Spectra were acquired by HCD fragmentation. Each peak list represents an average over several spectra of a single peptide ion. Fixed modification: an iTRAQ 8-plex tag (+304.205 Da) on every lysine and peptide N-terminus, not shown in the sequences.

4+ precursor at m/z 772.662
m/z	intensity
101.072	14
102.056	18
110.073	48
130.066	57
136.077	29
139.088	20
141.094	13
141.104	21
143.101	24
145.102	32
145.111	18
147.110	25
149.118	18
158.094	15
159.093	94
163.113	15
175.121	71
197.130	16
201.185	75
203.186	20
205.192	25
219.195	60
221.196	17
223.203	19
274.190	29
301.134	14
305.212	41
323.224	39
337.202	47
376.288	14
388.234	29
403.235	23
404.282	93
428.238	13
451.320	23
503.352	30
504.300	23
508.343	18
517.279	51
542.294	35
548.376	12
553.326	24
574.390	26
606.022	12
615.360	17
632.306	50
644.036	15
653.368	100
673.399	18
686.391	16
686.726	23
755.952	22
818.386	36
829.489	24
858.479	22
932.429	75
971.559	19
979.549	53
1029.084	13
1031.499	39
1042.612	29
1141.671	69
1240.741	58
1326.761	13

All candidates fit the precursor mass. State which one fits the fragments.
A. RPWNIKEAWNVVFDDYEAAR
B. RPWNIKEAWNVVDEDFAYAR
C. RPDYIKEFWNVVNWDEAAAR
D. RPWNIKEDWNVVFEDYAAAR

C, that is, RPDYIKEFWNVVNWDEAAAR.

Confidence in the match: 0.99
Peak annotations: [(102.056, "imm E"), (136.077, "imm Y"), (158.094, "y1-NH3"), (159.093, "imm W"), (175.121, "y1"), (301.134, "internal WN"), (305.212, "intact tag"), (337.202, "b3++"), (388.234, "y4"), (504.300, "b7+++"), (517.279, "y5"), (553.326, "b8+++"), (615.360, "b9+++"), (632.306, "y6"), (653.368, "b10+++"), (673.399, "b3"), (686.391, "b11+++"), (686.726, "b11+++ isotope"), (755.952, "b7++"), (818.386, "y7"), (829.489, "b8++"), (932.429, "y8"), (979.549, "b10++"), (1029.084, "b11++"), (1031.499, "y9")]